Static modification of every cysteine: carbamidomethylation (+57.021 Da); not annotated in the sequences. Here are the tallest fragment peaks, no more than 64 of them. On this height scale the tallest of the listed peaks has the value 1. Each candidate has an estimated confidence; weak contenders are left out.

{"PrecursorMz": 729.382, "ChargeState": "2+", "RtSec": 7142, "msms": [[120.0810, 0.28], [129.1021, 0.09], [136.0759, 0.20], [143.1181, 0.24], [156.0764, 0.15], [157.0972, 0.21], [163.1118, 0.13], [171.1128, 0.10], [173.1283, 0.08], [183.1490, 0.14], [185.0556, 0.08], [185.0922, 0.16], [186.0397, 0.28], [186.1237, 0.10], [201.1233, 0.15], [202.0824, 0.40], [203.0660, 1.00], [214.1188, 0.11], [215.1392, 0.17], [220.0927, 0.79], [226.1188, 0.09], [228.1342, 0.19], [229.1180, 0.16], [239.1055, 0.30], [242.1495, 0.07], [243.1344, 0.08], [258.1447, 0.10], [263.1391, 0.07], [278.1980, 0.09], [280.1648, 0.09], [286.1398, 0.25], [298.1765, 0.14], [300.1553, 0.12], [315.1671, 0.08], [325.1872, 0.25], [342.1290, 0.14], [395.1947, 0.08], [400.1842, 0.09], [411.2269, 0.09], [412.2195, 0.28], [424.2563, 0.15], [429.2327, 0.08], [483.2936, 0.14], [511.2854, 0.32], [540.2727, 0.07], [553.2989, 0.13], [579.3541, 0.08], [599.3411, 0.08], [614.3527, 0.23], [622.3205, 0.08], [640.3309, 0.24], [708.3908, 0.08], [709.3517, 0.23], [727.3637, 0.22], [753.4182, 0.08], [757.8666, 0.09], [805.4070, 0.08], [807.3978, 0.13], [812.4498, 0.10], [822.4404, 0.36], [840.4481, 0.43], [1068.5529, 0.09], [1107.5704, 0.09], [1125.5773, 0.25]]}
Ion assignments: y2 220.0927, b2 185.0922, b3 298.1765, b4 412.2195, b5 511.2854, b6 640.3309, b7 727.3637, b8 840.4481, b10 1068.5529, b11 1125.5773, y2-H2O 202.0824, y2-NH3 203.0660, y3-H2O 315.1671, b3-H2O 280.1648, b4-NH3 395.1947, b6-H2O 622.3205, b7-H2O 709.3517, b8-H2O 822.4404, b11-H2O 1107.5704, a2 157.0972, a5 483.2936, a8 812.4498, internal GL-CO 143.1181, internal GL 171.1128, internal SL-CO 173.1283, internal NV-CO 186.1237, internal SL 201.1233, internal NV 214.1188, internal IN 228.1342, internal VE 229.1180, internal LDG 286.1398, internal PIN 325.1872, internal DGLN 400.1842, internal PINV 424.2563, internal VESL 429.2327, internal PINVE 553.2989
Match: SPINVESLLDGLNS (probable, 90%)
Modified residues: none | Theoretical neutral mass: 1456.7409 Da | Share of listed intensity explained: 69% | Backbone bonds with an ion: 10 of 13 | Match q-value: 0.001 | Termini: one end was not made by the enzyme

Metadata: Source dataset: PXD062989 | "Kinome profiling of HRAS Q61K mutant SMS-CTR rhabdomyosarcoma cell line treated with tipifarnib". Derived from Homo sapiens. Conditions of this sample: strain: SMS-CTR; material: rhabdomyosarcoma cell line; genotype: HRAS Q61K mutant; extract: multiplexed kinase inhibitor bead enrichment. Digestion enzyme: trypsin. Recorded with HCD fragmentation (instrument: Q Exactive HF).